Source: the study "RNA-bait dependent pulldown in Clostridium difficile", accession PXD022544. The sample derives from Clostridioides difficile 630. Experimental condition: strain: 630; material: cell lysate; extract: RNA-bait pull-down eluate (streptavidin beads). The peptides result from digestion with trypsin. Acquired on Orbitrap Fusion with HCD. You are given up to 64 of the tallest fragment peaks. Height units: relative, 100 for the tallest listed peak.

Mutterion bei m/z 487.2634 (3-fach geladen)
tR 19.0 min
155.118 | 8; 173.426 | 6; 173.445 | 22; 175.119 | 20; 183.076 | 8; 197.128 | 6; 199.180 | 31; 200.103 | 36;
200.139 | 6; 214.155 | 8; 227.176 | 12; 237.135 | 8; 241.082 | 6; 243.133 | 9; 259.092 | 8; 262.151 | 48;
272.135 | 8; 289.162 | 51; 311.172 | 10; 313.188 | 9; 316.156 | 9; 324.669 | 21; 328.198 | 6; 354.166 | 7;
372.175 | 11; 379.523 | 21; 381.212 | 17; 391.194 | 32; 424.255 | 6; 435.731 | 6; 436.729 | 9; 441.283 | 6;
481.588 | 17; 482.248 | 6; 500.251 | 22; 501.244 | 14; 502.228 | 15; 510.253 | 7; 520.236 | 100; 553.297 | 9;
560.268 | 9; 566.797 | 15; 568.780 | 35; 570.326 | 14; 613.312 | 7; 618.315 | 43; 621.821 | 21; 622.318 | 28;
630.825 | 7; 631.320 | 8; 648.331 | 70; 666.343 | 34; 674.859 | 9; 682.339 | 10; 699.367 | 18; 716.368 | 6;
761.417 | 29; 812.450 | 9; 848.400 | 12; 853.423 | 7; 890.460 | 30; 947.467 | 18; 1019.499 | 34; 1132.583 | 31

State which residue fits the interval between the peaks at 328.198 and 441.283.
Here the gap is 113.085, a match for leucine or isoleucine (L/I) with its residue mass of 113.084.

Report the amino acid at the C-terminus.
R (arginine).

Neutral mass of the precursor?
Computed: 1458.768 Da. Method: (m/z − 1.00728) × 3.

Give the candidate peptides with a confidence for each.
#1 KAQLEELKEESR: 0.99

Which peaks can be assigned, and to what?
520.236 y4
648.331 y5
262.151 y2
200.103 int(AQ)
666.343 y11 2+
1019.499 y8
391.194 y3
1132.583 y9
890.460 y7
761.417 y6
622.318 y10-NH3 2+
324.669 y5 2+
621.821 y10-H2O 2+
175.119 y1
699.367 b6
381.212 y6 2+
481.588 precursor-NH3 3+
566.797 y9 2+
502.228 y4-H2O
570.326 b5
501.244 y8-H2O 2+
372.175 int(LEE)
682.339 b6-NH3
311.172 b3-NH3
243.133 int(LE)
313.188 int(AQL)
553.297 b5-NH3
812.450 b7
436.729 y7-H2O 2+
316.156 y5-NH3 2+
259.092 int(EE)
354.166 int(LEE-H2O)
630.825 y10 2+
510.253 y8 2+
328.198 b3
241.082 int(EE-H2O)
441.283 b4
424.255 b4-NH3
200.139 b2

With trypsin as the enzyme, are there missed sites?
After K1 and K8; 2 in total.

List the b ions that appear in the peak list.
b2, b3, b4, b5, b6 and b7.

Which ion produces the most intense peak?
m/z 520.236 is labelled y4, which refers to the last 4 residues (EESR), charge 1+.